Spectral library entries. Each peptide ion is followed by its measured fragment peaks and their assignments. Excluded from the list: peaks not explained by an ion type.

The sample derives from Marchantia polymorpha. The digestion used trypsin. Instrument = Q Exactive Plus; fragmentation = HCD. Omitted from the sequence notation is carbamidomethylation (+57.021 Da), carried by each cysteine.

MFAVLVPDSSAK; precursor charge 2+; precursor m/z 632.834
```text
604.293,100 (y_6)
251.121,80 (a_2)
350.153,68 (b_3)
279.116,56 (b_2)
816.445,56 (y_8)
703.361,39 (y_7)
986.550,34 (y_10)
120.081,33 (imm. F)
915.513,25 (y_9)
104.053,17 (imm. M)
392.213,17 (y_4)
201.123,15 (y_2-NH3)
284.196,12 (AVL internal)
129.102,11 (y_1-H2O)
421.226,10 (a_4)
219.113,10 (FA internal)
449.221,10 (b_4)
318.181,10 (FAV internal)
143.118,9 (AV-CO internal)
171.113,8 (AV internal)
147.113,7 (y_1)
213.160,6 (VL internal)
431.267,6 (FAVL internal)
586.282,6 (y_6-H2O)
185.164,6 (VL-CO internal)
562.304,5 (b_5)
300.118,5 (PDS internal)
1133.621,5 (y_11)
458.187,4 (PDSSA internal)
```
P(correct): 0.99

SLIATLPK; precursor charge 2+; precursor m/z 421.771
```text
173.128,100 (a_2)
244.165,54 (y_2)
642.417,41 (y_6)
529.333,27 (y_5)
201.123,27 (b_2)
286.175,9 (IAT internal)
458.297,8 (y_4)
268.165,7 (IAT-H2O internal)
226.154,7 (y_2-H2O)
147.112,6 (y_1)
357.248,5 (y_3)
129.102,5 (y_1-H2O)
185.128,4 (IA internal)
199.180,4 (LI-CO internal)
314.207,2 (b_3)
157.133,2 (IA-CO internal)
511.323,2 (y_5-H2O)
624.403,2 (y_6-H2O)
130.086,2 (y_1-NH3)
227.175,1 (LI internal)
101.107,1 (imm. K)
312.707,1 (y_6-H2O++)
399.259,1 (LIAT internal)
```
P(correct): 0.85
Other candidates: SIIATLPK [0.10]